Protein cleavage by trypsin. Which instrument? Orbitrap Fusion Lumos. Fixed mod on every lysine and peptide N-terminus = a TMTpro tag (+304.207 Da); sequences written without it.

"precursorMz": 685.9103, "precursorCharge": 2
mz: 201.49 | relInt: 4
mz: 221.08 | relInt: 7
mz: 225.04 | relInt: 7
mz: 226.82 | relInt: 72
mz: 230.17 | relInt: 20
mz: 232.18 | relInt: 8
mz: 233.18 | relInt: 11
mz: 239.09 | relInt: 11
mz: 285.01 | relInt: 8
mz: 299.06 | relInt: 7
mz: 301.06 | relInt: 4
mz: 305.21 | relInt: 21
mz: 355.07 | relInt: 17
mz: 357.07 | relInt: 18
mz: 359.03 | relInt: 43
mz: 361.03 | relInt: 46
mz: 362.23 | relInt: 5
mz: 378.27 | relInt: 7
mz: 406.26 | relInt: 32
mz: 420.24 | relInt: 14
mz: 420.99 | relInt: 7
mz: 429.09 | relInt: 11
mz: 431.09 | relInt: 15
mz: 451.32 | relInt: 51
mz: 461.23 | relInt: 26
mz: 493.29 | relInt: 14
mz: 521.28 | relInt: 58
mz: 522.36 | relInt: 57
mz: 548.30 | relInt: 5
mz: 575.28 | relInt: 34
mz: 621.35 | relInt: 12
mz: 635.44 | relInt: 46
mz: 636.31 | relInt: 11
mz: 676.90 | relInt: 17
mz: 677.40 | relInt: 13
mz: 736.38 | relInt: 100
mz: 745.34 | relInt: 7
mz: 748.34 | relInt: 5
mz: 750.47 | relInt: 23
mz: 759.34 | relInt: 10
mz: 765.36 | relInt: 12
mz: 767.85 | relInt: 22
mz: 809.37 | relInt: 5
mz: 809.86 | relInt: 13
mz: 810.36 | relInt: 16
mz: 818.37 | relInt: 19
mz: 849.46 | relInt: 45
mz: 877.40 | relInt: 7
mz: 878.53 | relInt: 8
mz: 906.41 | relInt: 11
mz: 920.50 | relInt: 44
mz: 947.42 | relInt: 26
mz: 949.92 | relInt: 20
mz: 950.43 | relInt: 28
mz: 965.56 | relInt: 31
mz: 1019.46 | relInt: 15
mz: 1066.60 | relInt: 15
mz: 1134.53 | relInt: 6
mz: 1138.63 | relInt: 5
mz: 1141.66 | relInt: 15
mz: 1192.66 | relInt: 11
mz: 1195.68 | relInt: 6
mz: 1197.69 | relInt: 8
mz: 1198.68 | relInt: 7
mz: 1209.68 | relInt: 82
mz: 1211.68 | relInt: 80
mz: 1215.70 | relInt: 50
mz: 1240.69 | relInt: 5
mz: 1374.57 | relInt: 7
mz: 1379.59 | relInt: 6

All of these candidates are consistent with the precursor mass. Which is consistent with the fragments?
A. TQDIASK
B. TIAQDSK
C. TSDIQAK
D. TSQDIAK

It's D: TSQDIAK. b and y ions with a match: 4 for A, 4 for B, 8 for C and 12 for D.

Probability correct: 99%
Peak assignments:
451.32	y1
522.36	y2
635.44	y3
750.47	y4
878.53	y5
965.56	y6
406.26	b1
493.29	b2
621.35	b3
736.38	b4
849.46	b5
920.50	b6
378.27	a1
676.90	parent-H2O^2
677.40	parent-NH3^2
305.21	whole tag
Looks chimeric with: DQNEDIDREDFAQR, 3+, precursor 685.66. Ions: y4 521.28, b2 548.30, y5 636.31, y6 765.36, b5 906.41, b7 1134.53